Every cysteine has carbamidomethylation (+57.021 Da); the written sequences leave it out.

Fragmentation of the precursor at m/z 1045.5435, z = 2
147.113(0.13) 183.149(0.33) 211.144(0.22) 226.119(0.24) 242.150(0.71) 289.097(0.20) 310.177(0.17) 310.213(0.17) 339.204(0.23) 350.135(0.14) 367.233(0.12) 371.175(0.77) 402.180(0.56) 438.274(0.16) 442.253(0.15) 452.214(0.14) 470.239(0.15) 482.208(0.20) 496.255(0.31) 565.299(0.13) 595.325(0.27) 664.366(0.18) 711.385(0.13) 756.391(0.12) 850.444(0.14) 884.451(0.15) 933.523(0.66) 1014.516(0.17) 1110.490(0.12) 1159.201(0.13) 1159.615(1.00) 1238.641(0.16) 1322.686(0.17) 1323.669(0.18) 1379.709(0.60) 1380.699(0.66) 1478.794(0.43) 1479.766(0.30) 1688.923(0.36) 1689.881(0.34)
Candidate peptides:
- IQCPIVGYPEPQIVWYK	secure
Theoretical neutral mass: 2089.0707 Da | Explained intensity: 75% | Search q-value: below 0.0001 | Observed mass: 2089.072 Da | Stretches of unproven order: I1-Q2, P4-I5, P9-E10, P11-I13
Annotation: 147.113 is y1, 183.149 is PI-CO internal, 211.144 is PI internal, 226.119 is PQ internal, 242.150 is b2, 289.097 is QC internal, 310.177 is y2, 310.213 is PIV internal, 339.204 is PQI internal, 367.233 is PIVG internal, 371.175 is CPI internal, 402.180 is b3, 438.274 is PQIV internal, 452.214 is PEPQ internal, 482.208 is b4-NH3, 496.255 is y3, 565.299 is PEPQI internal, 595.325 is y4, 664.366 is PEPQIV internal, 711.385 is b6, 933.523 is y7, 1159.615 is y9, 1322.686 is y10, 1379.709 is y11, 1478.794 is y12, 1688.923 is y14

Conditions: Cleaved with trypsin. How were the ions fragmented? By HCD.